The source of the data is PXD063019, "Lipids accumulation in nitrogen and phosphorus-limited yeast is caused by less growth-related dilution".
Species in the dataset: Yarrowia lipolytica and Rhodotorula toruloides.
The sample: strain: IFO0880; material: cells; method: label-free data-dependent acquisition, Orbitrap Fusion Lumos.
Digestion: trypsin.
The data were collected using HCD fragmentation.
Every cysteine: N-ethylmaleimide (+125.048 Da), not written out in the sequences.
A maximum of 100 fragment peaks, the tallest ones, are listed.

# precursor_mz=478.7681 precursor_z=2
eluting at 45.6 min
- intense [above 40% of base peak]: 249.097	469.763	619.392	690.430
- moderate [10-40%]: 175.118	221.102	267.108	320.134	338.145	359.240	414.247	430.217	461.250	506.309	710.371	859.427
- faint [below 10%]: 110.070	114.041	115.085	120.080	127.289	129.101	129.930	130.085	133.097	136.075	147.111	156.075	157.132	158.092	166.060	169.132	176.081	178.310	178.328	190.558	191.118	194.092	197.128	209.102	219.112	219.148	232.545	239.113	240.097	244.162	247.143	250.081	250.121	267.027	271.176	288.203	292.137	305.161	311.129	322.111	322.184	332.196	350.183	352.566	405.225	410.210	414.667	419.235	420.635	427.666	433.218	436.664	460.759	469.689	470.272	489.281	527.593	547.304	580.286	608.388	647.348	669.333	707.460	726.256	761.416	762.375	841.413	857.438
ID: EHALFAIR (99%)
Formula: C44H69N13O11 | Intensity explained: 68% | Bonds covered: 7 of 7
Assignments: 110.07 immonium H, 120.08 immonium F, 158.09 y1-NH3, 175.12 y1, 191.12 internal FA-CO, 209.10 internal HA, 219.11 internal FA, 239.11 a2, 249.10 b2-H2O, 267.11 b2, 271.18 y2-NH3, 288.20 y2, 320.13 b3-H2O, 332.20 internal ALF, 338.15 b3, 359.24 y3, 414.25 y7++, 433.22 b4-H2O, 469.76 p-H2O++, 489.28 y4-NH3, 506.31 y4, 580.29 b5-H2O, 619.39 y5, 669.33 b6, 690.43 y6